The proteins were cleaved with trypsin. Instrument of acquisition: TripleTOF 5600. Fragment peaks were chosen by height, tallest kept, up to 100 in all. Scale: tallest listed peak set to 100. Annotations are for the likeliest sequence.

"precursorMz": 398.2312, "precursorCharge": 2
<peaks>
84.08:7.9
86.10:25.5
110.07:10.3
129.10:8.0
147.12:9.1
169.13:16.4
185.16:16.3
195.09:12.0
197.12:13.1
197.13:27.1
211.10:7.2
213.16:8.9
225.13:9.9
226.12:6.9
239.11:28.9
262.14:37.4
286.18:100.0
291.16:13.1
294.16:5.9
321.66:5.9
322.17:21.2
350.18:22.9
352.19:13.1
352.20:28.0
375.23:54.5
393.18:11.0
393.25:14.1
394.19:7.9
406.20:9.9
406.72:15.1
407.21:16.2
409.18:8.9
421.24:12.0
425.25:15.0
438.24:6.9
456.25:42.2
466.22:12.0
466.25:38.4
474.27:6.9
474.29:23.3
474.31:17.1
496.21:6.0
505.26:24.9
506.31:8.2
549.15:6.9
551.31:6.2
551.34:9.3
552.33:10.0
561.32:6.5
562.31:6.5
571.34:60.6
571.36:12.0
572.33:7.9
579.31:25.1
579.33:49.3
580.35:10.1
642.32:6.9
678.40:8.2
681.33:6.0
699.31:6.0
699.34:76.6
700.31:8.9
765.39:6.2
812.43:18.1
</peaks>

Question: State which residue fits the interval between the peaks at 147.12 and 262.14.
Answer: Between the peaks lies a gap of 115.02, matching aspartate (D), for which the residue mass is 115.03.

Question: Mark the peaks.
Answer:
y1: 147.12
y2: 262.14
y3: 375.23
y4: 474.29
y5: 571.34
y5++: 286.18
b2: 225.13
b3: 322.17
b4: 421.24
a2: 197.13
imm. L/I: 86.10

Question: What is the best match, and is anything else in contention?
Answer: (-17.03)-QLPVLDK - very high, 99%

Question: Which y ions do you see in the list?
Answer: y1, y2, y3, y4 and y5.

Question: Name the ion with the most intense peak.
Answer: That's y5++ at m/z 286.18, in other words the last 5 residues (PVLDK), charge 2+.

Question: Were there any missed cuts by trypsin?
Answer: Zero missed sites.

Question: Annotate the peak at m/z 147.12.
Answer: m/z 147.12: y1, the last residue (K), charge 1+.